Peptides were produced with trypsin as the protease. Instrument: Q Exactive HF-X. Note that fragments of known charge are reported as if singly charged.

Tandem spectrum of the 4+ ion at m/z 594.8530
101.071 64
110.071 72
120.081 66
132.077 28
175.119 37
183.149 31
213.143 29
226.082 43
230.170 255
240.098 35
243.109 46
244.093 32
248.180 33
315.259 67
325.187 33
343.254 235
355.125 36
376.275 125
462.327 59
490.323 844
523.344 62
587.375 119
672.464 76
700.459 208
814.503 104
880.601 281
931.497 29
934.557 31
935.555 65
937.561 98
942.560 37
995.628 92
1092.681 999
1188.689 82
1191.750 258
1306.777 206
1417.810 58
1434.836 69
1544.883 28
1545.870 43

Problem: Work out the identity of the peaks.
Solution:
376.28	y1
523.34	y2
880.60	y3
995.63	y4
1092.68	y5
1191.75	y6
1306.78	y7
1434.84	y8
343.25	b1
490.32	b2
587.38	b3
700.46	b4
814.50	b5
942.56	b6
1417.81	y8-NH3
1544.88	y9-H2O
1545.87	y9-NH3
315.26	a1
462.33	a2
672.46	a4
243.11	internal NQ
244.09	internal QD
325.19	internal PLN
101.07	imm(Q)
120.08	imm(F)
230.17	cleaved tag

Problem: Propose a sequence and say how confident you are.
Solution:
1. (tmt)-LFPLNQQDVPDK(tmt)FK(tmt) (99%)

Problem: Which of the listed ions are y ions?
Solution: y1, y2, y3, y4, y5, y6, y7 and y8.

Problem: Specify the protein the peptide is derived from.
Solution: Translation initiation factor eIF2B subunit alpha (EIF2B1, Q14232), residues 238 to 251.

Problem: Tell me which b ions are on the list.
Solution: b1, b2, b3, b4, b5 and b6.

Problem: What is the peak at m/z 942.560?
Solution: For m/z 942.560, the assignment is b6: the first 6 residues (LFPLNQ), charge 1+.